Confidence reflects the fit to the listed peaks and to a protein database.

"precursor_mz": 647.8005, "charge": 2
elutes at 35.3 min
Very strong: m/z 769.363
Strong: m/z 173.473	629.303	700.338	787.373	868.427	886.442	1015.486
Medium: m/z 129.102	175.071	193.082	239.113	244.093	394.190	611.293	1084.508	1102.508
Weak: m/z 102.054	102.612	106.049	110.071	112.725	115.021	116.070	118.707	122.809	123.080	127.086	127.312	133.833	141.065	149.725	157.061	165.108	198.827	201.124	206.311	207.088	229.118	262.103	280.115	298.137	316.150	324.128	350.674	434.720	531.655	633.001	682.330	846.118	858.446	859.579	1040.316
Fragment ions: 769.363: b8-H2O, 787.373: b8, 886.442: b9, 629.303: b6, 868.427: b9-H2O, 700.338: b7, 1015.486: b10, 175.071: y2-H2O, 193.082: y2, 611.293: b6-H2O, 394.190: b8 2+, 1084.508: b11-H2O, 1102.508: b11, 239.113: b2, 350.674: b7 2+, 434.720: b9-H2O 2+, 858.446: a9, 102.054: E immonium, 280.115: y3, 682.330: b7-H2O, 316.150: SVE internal, 229.118: VE internal, 110.071: H immonium, 106.049: y1, 201.124: VE-CO internal, 298.137: SVE-H2O internal, 262.103: y3-H2O
Potential peptides: {"HTFSGVASVESSS": "99%"}
Monoisotopic mass: 1293.5837 Da
Error: +2.1 ppm
Intensity explained: 82%
Cleavages seen: 8 of 12
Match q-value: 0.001
Protein match: Alpha-2-HS-glycoprotein (AHSG, P12763)
Taxon: Bos taurus
Observed mass: 1293.586 Da
Stretches of unproven order: H1-T2, F3-V6

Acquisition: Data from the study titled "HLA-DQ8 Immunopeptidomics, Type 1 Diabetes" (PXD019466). The sample is from Homo sapiens. Peptides presented by HLA-DQ8 were immunopurified from one EBV-transformed B lymphoblastoid cell line to identify linear, spliced and modified peptides. The design is a single sample split into HPLC fractions, with no comparison between conditions. The analysis was done without digesting the sample with a protease. Measurements were performed with Orbitrap Fusion as the instrument.